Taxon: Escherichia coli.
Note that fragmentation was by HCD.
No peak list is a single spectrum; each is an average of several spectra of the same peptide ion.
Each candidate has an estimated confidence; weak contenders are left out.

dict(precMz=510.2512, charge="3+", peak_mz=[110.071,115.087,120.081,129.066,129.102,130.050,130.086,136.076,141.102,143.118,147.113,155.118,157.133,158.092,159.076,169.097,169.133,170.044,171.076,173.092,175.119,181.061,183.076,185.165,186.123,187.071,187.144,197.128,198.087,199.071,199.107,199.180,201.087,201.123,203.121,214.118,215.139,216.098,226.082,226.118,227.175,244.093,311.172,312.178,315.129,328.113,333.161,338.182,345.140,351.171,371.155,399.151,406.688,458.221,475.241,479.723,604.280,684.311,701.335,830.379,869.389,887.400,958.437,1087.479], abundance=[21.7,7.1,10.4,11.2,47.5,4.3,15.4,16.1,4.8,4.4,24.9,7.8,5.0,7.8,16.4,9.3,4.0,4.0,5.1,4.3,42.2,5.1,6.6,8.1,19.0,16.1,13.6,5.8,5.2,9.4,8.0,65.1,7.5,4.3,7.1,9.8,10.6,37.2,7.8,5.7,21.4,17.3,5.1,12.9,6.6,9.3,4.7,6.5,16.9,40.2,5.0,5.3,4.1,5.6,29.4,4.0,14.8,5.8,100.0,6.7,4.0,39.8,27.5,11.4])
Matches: {"ILTNEAGEPEYHR": "confident, 99%"}
Molecular formula: C66H101N19O23
Theoretical neutral mass: 1527.7318 Da
Intensity explained: 71%
Labelled peaks: 110.07 -> immonium H; 129.07 -> internal AG; 136.08 -> immonium Y; 158.09 -> y1-NH3; 159.08 -> internal GE-CO; 173.09 -> internal EA-CO; 175.12 -> y1; 183.08 -> internal EA-H2O; 187.07 -> internal GE; 187.14 -> internal LT-CO; 197.13 -> internal LT-H2O; 198.09 -> internal TN-H2O; 199.18 -> a2; 201.09 -> internal EA; 215.14 -> internal LT; 216.10 -> internal TN; 226.08 -> internal NE-H2O; 227.18 -> b2; 244.09 -> internal NE; 312.18 -> y2; 315.13 -> internal NEA; 345.14 -> internal TNE; 351.17 -> y5++; 406.69 -> y6-H2O++; 458.22 -> internal LTNE; 475.24 -> y3; 479.72 -> y8++; 604.28 -> y4; 684.31 -> y5-NH3; 701.34 -> y5; 830.38 -> y6; 869.39 -> y7-H2O; 887.40 -> y7; 958.44 -> y8; 1087.48 -> y9